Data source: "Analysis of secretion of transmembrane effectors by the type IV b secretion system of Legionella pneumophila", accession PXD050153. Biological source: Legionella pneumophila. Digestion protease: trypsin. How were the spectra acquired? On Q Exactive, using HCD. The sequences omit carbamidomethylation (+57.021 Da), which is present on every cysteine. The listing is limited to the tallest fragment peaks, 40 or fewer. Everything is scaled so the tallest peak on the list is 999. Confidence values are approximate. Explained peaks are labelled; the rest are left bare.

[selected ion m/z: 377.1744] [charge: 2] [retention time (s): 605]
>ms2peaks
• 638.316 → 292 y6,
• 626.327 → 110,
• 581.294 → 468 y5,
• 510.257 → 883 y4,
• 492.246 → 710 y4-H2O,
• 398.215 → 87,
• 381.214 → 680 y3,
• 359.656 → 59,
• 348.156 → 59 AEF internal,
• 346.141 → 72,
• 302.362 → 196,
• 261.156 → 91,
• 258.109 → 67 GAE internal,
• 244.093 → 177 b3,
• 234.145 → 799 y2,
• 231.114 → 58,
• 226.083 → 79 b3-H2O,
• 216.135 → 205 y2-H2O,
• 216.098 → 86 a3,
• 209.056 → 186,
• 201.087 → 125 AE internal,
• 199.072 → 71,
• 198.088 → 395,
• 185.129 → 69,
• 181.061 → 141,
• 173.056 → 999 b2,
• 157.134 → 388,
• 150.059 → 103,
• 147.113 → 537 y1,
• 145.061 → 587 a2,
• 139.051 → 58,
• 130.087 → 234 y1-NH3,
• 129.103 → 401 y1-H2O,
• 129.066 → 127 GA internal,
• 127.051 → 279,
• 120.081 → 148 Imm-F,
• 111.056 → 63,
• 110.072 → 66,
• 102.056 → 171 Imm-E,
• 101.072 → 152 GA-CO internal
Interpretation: DGAEFSK
Confidence in the match: 99%
Other candidates: none
PTMs: none | Calculated mass: 752.3341 Da | Precursor mass error: +0.2 ppm | Bond coverage: 6 of 6 | Observed mass: 752.334 Da | Residues the ladder does not order: none